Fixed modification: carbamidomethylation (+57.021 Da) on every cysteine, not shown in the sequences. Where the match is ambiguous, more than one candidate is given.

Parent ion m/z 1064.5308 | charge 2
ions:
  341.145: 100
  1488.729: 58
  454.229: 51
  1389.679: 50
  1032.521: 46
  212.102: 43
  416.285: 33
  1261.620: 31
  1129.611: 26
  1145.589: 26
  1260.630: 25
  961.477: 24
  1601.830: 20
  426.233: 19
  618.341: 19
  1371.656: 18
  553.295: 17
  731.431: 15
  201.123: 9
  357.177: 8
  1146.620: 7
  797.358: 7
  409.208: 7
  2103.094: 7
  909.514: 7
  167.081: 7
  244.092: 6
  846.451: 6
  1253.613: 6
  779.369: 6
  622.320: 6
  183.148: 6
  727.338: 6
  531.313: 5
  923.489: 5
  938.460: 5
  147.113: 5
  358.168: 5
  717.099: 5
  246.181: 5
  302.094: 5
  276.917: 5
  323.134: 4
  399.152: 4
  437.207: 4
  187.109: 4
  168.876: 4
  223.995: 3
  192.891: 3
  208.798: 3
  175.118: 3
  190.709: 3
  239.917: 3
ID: SVPNEIVEDIADDISDGIVK
Probability: 0.90
Elemental formula: C91H150N22O36; Calculated mass: 2127.0583 Da; Precursor mass error: -5.3 ppm; Matched intensity: 75%; Backbone bonds with an ion: 15 of 19; Residues the ladder does not order: S1-V2, P3-E5, G17-I18
Peak labels: 147.113 y1+ +K, 246.181 y2+ +V, 416.285 y4+ +GI, 531.313 y5+ +D, 618.341 y6+ +S, 731.431 y7+ +I, 846.451 y8+ +D, 961.477 y9+ +D, 1032.521 y10+ +A, 1145.589 y11+ +I, 1260.630 y12+ +D, 1389.679 y13+ +E, 1488.729 y14+ +V, 1601.830 y15+ +I, 187.109 b2+ +SV, 1371.656 y13-H2O+, 622.320 b6-H2O+, 201.123 internal-IS, 212.102 internal-PN, 244.092 internal-NE, 323.134 internal-PNE-H2O, 341.145 internal-PNE, 357.177 internal-NEI, 454.229 internal-PNEI, 553.295 internal-PNEIV

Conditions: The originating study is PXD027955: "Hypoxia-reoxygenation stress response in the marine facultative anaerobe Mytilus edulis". The sample was taken from Mytilus edulis. The sample: material: digestive gland mitochondria; extract: phosphoprotein enrichment; treatment: hypoxia-reoxygenation (10 min anoxia, 15 min reoxygenation). Enzyme used for proteolysis: trypsin. Acquisition was done on Q Exactive.